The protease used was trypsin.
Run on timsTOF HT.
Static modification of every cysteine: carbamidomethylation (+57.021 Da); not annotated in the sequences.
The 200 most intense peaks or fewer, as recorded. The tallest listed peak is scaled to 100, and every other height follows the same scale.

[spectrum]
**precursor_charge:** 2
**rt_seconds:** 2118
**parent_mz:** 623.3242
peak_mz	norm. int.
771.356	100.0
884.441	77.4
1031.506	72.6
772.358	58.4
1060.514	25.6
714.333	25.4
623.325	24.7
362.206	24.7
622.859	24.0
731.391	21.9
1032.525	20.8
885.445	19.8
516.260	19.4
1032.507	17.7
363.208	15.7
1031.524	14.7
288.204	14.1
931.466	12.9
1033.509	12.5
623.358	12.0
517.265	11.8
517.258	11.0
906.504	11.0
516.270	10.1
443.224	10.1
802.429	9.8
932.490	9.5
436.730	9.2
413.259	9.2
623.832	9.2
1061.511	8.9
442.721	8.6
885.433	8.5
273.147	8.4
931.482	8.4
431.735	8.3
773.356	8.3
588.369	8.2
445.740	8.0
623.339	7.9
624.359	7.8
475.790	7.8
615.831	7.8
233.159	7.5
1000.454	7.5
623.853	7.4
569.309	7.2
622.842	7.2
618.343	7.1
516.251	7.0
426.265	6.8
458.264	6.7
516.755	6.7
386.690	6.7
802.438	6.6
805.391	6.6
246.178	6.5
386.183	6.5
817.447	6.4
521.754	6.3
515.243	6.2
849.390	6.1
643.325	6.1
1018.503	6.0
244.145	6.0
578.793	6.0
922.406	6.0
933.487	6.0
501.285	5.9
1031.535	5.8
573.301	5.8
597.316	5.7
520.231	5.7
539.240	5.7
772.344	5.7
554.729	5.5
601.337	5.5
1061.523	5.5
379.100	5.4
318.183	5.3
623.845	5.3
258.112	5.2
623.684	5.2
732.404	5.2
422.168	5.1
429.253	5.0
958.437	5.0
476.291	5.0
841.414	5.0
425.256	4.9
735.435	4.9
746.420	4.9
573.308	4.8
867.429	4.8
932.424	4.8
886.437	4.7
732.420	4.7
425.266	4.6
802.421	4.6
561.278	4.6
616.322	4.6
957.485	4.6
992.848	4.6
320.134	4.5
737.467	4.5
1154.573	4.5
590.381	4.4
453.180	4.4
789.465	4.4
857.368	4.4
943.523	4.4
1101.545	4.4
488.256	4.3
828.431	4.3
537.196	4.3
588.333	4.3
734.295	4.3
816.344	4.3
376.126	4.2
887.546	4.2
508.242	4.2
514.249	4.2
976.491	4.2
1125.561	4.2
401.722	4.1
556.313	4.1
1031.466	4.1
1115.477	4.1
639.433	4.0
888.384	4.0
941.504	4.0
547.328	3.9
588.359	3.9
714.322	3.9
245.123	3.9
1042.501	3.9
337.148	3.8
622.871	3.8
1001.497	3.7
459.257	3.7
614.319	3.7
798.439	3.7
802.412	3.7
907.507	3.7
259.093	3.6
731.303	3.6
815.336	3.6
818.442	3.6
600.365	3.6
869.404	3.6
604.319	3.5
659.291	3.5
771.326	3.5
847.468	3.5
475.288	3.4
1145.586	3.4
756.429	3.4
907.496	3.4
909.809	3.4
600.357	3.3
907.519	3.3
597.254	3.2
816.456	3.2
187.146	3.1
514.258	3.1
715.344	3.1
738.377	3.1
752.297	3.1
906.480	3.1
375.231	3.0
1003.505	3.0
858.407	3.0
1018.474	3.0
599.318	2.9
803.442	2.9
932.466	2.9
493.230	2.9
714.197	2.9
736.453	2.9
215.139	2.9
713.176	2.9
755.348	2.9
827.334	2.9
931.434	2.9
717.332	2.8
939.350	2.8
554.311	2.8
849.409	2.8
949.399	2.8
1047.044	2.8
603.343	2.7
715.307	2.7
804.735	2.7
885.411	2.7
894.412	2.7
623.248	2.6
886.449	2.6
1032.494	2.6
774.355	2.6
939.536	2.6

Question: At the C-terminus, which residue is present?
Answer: Residue: arginine (R).

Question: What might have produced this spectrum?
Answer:
1. TIFIGCEHIR | near certain, 99%

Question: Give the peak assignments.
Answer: 187.146: a2 | 215.139: b2 | 288.204: y2 | 318.183: internal FIG | 362.206: b3 | 386.183: y6++ | 425.266: y3 | 442.721: y7++ | 475.288: b4 | 516.260: y8++ | 554.311: y4 | 614.319: precursor-H2O++ | 623.325: precursor++ | 714.333: y5 | 771.356: y6 | 772.358: y6 isotope | 773.356: y6 2nd isotope | 774.355: y6 3rd isotope | 867.429: y7-NH3 | 884.441: y7 | 885.445: y7 isotope | 886.449: y7 2nd isotope | 958.437: b8 | 1031.506: y8

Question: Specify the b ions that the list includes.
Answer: b2, b3, b4 and b8.